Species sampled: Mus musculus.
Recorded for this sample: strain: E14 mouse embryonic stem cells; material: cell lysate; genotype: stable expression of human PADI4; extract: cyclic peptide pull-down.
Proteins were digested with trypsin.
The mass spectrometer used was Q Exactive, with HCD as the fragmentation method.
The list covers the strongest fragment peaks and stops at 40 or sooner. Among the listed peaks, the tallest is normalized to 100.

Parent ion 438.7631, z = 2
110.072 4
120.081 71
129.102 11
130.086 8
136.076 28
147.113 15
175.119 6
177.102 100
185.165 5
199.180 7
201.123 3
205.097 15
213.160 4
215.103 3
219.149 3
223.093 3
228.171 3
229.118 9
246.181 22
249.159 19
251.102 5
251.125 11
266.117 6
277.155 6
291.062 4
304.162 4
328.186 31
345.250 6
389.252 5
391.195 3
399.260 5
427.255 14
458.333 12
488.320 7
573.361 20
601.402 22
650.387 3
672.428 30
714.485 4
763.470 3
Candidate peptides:
1. GFVDLVVK	near certain, 99%
Theoretical neutral mass: 875.5117 Da
Precursor mass error: -0.0 ppm
Explained intensity: 71%
Bonds covered: 6 of 7
Protein match: NADH-cytochrome b5 reductase 3 (Cyb5r3, Q9DCN2)
Position in protein: 104-111
Protein's organism: Mus musculus
Measured neutral mass: 875.512 Da
Order taken from the database: G1-F2
Annotation: 177.102 a2, 120.081 immonium F, 328.186 int. VDL, 672.428 y6, 246.181 y2, 573.361 y5, 147.113 y1, 205.097 b2, 427.255 int. VDLV, 458.333 y4, 129.102 y1-H2O, 229.118 int. DL, 130.086 y1-NH3, 345.250 y3, 185.165 int. LV-CO, 304.162 b3, 213.160 int. LV, 215.103 int. VD, 201.123 int. DL-CO, 228.171 y2-H2O